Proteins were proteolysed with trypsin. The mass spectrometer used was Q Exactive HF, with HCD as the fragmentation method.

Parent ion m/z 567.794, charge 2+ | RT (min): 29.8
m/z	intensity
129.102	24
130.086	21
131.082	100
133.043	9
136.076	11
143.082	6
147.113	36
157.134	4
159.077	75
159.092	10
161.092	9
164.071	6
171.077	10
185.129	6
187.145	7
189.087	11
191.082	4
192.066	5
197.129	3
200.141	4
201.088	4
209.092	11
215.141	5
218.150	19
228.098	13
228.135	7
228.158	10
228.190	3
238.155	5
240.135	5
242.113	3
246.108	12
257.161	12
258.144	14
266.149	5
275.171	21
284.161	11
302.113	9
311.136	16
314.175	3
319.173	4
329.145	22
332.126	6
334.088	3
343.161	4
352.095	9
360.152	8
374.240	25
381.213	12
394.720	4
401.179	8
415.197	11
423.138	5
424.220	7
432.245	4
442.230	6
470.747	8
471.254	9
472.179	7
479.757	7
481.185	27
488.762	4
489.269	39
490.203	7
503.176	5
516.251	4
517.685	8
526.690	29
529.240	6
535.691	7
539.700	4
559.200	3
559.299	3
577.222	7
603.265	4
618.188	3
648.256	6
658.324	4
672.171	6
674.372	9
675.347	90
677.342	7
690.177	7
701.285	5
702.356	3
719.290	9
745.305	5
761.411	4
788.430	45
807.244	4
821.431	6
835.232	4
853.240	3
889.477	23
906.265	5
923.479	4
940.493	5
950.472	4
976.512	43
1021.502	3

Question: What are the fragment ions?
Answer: y1+ +K (147.113), y2+ +Q (275.171), y3+ +V (374.240), y4+ +D (489.269), y5+ +W (675.347), y6+ +L (788.430), y6++ (394.720), y7+ +T (889.477), y8+ +S (976.512), y8++ (488.762), b2+ +SA (159.077), b3+ +S (246.108), y1-H2O+ (129.102), y1-NH3+ (130.086), y2-H2O+ (257.161), y2-NH3+ (258.144), y4-H2O+ (471.254), y5-NH3+ (658.324), y8-H2O++ (479.757), b3-H2O+ (228.098), b4-H2O+ (329.145), b5-H2O+ (442.230), a2+ (131.082), int(ST-CO) (161.092), int(ST-H2O) (171.077), int(TL-CO) (187.145), int(ST) (189.087), int(TL-H2O) (197.129), int(VQ-CO) (200.141), int(TL) (215.141), int(VQ) (228.135), int(WD) (302.113), int(DVQ) (343.161), int(LWD) (415.197), int(WDVQ) (529.240), imm W (159.092)

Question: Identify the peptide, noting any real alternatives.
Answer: SASTLWDVQK - 99%

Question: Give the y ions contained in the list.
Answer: y1, y2, y3, y4, y5, y6, y7 and y8.

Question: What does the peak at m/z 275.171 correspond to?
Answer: The peak at m/z 275.171 is the ion y2+, which here means the last 2 residues (QK), charge 1+.

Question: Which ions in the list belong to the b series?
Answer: b2 and b3.

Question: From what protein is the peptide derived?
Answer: L-lactate dehydrogenase (LDHC, A0A5F5PIH4), residues 319 to 328.